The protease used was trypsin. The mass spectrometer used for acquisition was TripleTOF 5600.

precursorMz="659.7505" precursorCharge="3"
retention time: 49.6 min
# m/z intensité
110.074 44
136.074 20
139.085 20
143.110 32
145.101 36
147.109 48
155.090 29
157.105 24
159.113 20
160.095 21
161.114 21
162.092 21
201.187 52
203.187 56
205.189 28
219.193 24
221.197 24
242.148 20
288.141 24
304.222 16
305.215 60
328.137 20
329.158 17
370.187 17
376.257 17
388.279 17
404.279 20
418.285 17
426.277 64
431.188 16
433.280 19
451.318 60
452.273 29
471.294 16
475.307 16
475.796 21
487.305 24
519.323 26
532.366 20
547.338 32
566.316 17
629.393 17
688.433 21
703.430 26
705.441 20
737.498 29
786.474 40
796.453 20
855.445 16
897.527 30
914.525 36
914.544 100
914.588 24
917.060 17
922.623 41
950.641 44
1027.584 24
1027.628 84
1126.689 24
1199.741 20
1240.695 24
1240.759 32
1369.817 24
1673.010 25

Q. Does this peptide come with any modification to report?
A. Yes, this peptide has an iTRAQ 8-plex tag on the N-terminus and an iTRAQ 8-plex tag on K1.

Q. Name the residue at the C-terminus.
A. R (arginine).

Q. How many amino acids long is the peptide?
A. It has 12 residues.

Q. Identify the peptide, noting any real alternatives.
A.
- (itraq8)-K(itraq8)NVIQSVLQAIR, probability 0.99

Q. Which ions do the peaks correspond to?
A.
* 305.22 = cleaved tag
* 426.28 = b2++
* 487.31 = y4
* 532.37 = b4++
* 737.50 = b1
* 786.47 = y7
* 897.53 = y8-NH3
* 914.54 = y8
* 922.62 = a3
* 950.64 = b3
* 1027.63 = y9
* 1126.69 = y10
* 1240.76 = y11
* 1673.01 = b10-NH3

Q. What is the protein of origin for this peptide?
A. Cytoplasmic FMR1-interacting protein (CYFIP1, M3WIC1), residues 504 to 515.